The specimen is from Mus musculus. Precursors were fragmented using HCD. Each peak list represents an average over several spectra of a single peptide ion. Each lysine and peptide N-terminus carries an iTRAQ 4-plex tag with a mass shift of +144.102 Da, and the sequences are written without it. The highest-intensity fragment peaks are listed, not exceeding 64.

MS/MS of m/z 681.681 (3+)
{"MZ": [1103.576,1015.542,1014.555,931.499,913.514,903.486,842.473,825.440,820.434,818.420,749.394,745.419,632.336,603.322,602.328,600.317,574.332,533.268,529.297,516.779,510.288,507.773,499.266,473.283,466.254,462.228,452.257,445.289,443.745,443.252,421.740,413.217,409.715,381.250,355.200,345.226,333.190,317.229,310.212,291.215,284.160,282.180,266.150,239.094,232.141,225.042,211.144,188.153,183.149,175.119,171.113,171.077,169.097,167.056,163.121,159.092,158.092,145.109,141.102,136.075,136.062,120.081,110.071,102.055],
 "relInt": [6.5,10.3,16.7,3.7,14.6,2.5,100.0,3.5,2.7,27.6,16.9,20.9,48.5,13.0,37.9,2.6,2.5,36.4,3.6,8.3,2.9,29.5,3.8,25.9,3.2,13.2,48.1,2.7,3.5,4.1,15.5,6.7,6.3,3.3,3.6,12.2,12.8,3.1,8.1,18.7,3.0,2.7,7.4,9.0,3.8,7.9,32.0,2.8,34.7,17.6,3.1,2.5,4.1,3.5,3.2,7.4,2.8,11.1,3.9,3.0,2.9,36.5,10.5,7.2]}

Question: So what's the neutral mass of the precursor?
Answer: 2042.021 Da = 3 × (m/z − 1.00728).

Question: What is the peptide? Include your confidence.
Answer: SIQEFS(+79.97)LTAPLVAESAR [very high, 99%]

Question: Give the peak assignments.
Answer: {"y1": 175.119, "y3": 333.190, "y4": 462.228, "y5": 533.268, "y6": 632.336, "y7": 745.419, "y8": 842.473, "y8^2": 421.740, "y9": 913.514, "y10": 1014.555, "b1": 232.141, "b2": 345.226, "b3": 473.283, "b4": 602.328, "b5": 749.394, "y1-17": 158.092, "y8-17": 825.440, "y10-17^2": 499.266, "b6-98": 818.420, "b7-98": 931.499, "b9-98": 1103.576, "a2": 317.229, "a3": 445.289, "a4": 574.332, "AP-28 internal": 141.102, "AP internal": 169.097, "VA internal": 171.113, "PL-28 internal": 183.149, "PL internal": 211.144, "APL internal": 282.180, "PLV internal": 310.212, "APLV internal": 381.250, "PLVAE internal": 510.288, "imm(E)": 102.055, "imm(F)": 120.081, "whole tag": 145.109, "b4 M+1": 603.322, "y10 M+1": 1015.542}

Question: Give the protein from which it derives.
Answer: Platelet glycoprotein Ib beta chain (Gp1bb, P56400), residues 186 to 202.

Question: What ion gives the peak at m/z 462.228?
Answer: What appears at m/z 462.228 is y4, namely the last 4 residues (ESAR), charge 1+.

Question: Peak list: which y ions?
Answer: y1, y3, y4, y5, y6, y7, y8, y9 and y10.

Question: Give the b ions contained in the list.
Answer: b1, b2, b3, b4 and b5.